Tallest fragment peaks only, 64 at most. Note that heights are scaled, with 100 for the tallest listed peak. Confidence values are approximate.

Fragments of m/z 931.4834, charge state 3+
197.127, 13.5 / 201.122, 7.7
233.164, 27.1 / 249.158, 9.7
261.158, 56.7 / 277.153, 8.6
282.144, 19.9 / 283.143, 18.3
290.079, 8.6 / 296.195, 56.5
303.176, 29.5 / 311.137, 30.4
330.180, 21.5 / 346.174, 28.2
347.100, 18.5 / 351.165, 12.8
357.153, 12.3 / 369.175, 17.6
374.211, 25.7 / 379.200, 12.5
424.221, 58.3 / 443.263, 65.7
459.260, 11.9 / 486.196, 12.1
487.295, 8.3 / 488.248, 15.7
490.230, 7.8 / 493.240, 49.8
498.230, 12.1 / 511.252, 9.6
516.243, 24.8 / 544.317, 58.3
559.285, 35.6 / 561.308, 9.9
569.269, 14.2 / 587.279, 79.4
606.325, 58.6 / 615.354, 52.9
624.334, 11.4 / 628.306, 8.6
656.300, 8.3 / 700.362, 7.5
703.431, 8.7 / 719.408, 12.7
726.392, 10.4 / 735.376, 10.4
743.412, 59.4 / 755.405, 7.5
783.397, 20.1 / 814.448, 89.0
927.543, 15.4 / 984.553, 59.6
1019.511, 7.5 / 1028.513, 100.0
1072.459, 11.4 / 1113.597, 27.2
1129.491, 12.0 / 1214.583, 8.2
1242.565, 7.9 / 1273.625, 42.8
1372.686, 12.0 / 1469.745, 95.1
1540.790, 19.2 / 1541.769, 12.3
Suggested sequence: IFYLSIPPSSFAPVC(+57.02)EGLAQAGLAGAR
Reliability: almost certain, 99%
Elemental formula: C128H198N32O36S; Calculated monoisotopic mass: 2791.4367 Da; Precursor error: -3.0 ppm; Matched intensity: 72%; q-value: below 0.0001; From protein: Glucose-6-phosphate 1-dehydrogenase (zwf1, A0A0K2GB65); Protein positions: 133-159; Neutral mass: 2791.428 Da; Order taken from the database: I1-F2, L4-S5, P7-F11, G17-L18, G25-R27
Peak assignments: 197.127 int(PV), 201.122 int(LS), 233.164 a2, 249.158 int(YL-CO), 261.158 b2, 277.153 int(YL), 282.144 int(PPS), 283.143 int(FY-CO), 290.079 int(C(+57.02)E), 303.176 y3, 311.137 int(FY), 347.100 int(C(+57.02)EG), 369.175 int(PPSS), 374.211 y4, 424.221 b3, 486.196 int(PVC(+57.02)E), 487.295 y5, 490.230 int(PSSFA), 511.252 int(FYLS), 516.243 int(PPSSF), 544.317 y6, 587.279 int(PPSSFA), 606.325 b5-H2O, 615.354 y7, 624.334 b5, 628.306 y13-H2O^2, 656.300 int(PVC(+57.02)EGL), 719.408 b6-H2O, 726.392 y8-NH3, 735.376 y15^2, 743.412 y8, 814.448 y9, 984.553 y11, 1019.511 y21-H2O^2, 1028.513 y21^2, 1113.597 y12, 1273.625 y13, 1372.686 y14, 1469.745 y15, 1540.790 y16

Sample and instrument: The sample was obtained from Nitrospira moscoviensis. Sample conditions: run type: fraction series; strain: M-1; genome: NZ_CP011801.1; material: cells; medium: NOB mineral salts medium with nitrite; setting: membrane bioreactor, steady state; extract: soluble protein fraction, high pH reversed-phase fractionated; fraction: high pH fraction 8. Proteins were digested with trypsin. Acquired on Q Exactive.